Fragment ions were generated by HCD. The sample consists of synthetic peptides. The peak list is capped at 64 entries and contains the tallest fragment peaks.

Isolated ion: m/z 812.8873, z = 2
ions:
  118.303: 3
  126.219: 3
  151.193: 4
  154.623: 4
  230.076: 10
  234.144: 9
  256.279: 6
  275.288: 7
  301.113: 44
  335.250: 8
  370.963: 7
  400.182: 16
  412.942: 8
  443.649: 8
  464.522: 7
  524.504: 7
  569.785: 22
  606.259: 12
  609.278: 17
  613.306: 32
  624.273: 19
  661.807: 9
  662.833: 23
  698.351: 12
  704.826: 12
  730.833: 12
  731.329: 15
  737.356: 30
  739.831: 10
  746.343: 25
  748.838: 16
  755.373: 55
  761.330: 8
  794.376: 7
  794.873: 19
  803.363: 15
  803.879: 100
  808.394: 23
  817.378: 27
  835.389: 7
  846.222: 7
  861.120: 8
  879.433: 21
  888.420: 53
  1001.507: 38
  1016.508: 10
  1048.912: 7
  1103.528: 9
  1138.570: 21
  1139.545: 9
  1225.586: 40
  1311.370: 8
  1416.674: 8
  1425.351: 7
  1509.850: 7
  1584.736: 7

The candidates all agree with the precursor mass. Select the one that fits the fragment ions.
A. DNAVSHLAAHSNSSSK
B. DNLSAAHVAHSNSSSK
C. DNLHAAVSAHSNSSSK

DNAVSHLAAHSNSSSK, listed as A. Matching b and y ions: 22 for A, 12 for B and 12 for C.

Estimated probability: 99%
Peak assignments: 234.144 is y2, 609.278 is y6, 746.343 is y7, 817.378 is y8, 888.420 is y9, 1001.507 is y10, 1138.570 is y11, 569.785 is y11^2, 1225.586 is y12, 613.306 is y12^2, 662.833 is y13^2, 698.351 is y14^2, 755.373 is y15^2, 230.076 is b2, 301.113 is b3, 400.182 is b4, 624.273 is b6, 737.356 is b7, 808.394 is b8, 879.433 is b9, 1103.528 is b11, 739.831 is b15^2, 606.259 is b6-H2O, 730.833 is b15-H2O^2, 731.329 is b15-NH3^2, 803.879 is precursor-H2O^2